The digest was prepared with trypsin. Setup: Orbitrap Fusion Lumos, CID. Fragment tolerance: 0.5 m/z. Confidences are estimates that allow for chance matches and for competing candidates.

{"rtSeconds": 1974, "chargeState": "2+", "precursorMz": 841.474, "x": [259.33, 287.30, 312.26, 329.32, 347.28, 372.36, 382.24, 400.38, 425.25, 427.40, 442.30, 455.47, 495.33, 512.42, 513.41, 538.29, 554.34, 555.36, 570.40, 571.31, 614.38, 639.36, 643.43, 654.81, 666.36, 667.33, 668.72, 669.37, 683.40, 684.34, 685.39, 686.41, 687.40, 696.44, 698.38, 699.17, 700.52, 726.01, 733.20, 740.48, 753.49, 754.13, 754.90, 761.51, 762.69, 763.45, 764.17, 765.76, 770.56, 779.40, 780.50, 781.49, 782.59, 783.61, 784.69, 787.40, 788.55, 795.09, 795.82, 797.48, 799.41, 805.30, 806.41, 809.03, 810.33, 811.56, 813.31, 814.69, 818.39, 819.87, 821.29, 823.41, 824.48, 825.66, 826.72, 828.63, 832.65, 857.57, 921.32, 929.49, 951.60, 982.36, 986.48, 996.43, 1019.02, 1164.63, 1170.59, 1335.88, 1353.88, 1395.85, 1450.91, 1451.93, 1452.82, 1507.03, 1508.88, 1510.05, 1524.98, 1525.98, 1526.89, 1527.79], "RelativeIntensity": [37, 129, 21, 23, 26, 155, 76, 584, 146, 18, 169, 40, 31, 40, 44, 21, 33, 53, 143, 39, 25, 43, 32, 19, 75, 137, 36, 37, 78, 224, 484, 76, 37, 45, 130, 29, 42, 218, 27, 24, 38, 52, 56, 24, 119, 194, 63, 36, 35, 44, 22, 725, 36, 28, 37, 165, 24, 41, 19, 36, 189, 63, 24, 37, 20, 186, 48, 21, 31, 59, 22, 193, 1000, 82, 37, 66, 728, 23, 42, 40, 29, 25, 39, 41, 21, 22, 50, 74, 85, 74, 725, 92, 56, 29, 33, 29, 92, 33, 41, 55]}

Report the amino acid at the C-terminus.
Arginine, written R.

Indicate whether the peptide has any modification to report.
Yes, the peptide has a TMT 6/10/11-plex tag on the N-terminus and a TMT 6/10/11-plex tag on K11.

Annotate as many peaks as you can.
347.28 y3 +DGR | 761.51 y5 +GK(+229.16) | 929.49 y7 +PA | 1170.59 y10 +PSG | 1395.85 y13 +PAG | 698.38 y13²⁺ | 287.30 b1 +(+229.16)-G | 455.47 b3 +PA | 512.42 b4 +G | 696.44 b6 +PS | 753.49 b7 +G | 1335.88 b11 | 1450.91 b12 +D | 726.01 b12²⁺ | 329.32 y3-H2O | 259.33 a1 | 427.40 a3 | 1451.93 b12 M+1

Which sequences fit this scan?
(+229.16)-GPAGPSGPAGK(+229.16)DGR (near certain)

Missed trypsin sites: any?
No cut occurred after K11, so the count is 1.

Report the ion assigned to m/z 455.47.
At m/z 455.47: b3, corresponding to the first 3 residues (GPA), charge 1+.

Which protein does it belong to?
Collagen alpha-2(I) chain (COL1A2, P08123), residues 1054 to 1067.

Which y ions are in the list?
y3, y5, y7, y10 and y13.